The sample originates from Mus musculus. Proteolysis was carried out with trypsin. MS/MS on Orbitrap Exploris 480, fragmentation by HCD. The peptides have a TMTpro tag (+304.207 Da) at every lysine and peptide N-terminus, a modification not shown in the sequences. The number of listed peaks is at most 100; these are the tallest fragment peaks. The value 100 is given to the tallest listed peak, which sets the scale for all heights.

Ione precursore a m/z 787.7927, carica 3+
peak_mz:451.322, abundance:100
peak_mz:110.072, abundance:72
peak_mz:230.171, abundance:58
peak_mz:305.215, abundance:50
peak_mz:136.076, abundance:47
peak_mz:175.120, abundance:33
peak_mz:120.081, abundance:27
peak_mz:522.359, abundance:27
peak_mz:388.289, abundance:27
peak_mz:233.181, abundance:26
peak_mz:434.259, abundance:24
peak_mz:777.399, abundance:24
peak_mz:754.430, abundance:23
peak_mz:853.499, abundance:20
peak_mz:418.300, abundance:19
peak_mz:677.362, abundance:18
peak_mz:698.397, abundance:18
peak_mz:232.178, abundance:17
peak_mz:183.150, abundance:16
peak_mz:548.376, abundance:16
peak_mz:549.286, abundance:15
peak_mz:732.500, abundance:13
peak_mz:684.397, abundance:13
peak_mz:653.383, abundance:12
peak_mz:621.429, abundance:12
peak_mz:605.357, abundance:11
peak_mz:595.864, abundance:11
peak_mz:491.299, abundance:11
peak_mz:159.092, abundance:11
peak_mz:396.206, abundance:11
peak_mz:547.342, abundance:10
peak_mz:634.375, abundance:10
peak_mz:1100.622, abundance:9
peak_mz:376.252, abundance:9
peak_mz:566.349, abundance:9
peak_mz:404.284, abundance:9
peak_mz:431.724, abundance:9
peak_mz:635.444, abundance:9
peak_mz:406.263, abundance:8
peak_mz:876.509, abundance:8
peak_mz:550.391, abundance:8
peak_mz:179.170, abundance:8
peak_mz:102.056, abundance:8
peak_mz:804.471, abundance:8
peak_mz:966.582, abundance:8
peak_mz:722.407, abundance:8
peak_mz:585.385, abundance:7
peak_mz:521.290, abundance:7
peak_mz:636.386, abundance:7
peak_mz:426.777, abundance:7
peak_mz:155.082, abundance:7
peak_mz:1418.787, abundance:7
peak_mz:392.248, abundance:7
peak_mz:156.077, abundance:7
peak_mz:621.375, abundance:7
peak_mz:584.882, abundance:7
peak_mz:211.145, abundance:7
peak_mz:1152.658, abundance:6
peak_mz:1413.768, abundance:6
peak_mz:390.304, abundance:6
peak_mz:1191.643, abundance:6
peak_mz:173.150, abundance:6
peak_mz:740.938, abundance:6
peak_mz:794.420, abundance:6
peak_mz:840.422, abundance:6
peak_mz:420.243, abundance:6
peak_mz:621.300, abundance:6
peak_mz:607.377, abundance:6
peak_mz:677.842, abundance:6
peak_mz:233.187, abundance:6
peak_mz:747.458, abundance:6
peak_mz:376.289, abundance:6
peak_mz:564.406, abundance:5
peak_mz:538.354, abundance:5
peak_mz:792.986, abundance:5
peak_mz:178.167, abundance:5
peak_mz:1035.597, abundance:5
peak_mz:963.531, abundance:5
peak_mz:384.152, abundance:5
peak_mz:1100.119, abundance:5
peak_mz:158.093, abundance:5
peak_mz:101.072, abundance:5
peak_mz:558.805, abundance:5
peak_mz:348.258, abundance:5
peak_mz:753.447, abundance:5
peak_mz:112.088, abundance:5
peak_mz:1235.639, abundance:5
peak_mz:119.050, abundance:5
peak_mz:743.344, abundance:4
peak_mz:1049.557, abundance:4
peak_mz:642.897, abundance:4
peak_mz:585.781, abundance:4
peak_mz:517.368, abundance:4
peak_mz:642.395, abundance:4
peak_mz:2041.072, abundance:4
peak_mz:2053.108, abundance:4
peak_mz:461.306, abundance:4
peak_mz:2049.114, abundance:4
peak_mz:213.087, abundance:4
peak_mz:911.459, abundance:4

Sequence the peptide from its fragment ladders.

With a charge of 3+, the precursor at m/z 787.7927 amounts to 2360.356 Da as a neutral molecule.

y ladder as read from the C-terminus, with water plus a proton (19.018) as the base:
y1 451.322: +432.304 = K(+304.21)
y2 566.349: +115.027 = D
y3 653.383: +87.034 = S
y4 754.430: +101.047 = T
y5 853.499: +99.069 = V
y6 966.582: +113.083 = L/I
y7 1152.658: +186.076 = W
Mass difference, last y ion to MH+: 1208.71 = an unresolved gap

Reading from the N-terminal end, the b series starts at a proton (1.007):
b1 434.259: +433.252 = E with the terminal +304.21
b2 549.286: +115.027 = D
b4 777.399: +228.113 = a gap that fits D + L/I, or E + V, or M + P (order open)

b 777.399 plus y 1152.658 differs from the neutral mass plus two protons by 432.31 = K(+304.21)

These singly charged ions give only part of the sequence: ED<228.113>KWLVTSDK. Leu and Ile weigh the same, so both are written L.

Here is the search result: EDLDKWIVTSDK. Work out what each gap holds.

- LD: calculated 228.111, observed 228.113
Total: 2360.341 Da calculated, 2360.356 Da from the precursor.

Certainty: 99%
Annotation: 102.056 immonium E; 159.092 immonium W; 305.215 whole tag; 406.263 a(1); 434.259 b(1); 451.322 y(1); 521.290 a(2); 549.286 b(2); 566.349 y(2); 605.357 b(5) 2+; 634.375 a(3); 653.383 y(3); 698.397 b(6) 2+; 754.430 y(4); 777.399 b(4); 792.986 y(8) 2+; 804.471 b(8) 2+; 853.499 y(5); 966.582 y(6); 1152.658 y(7)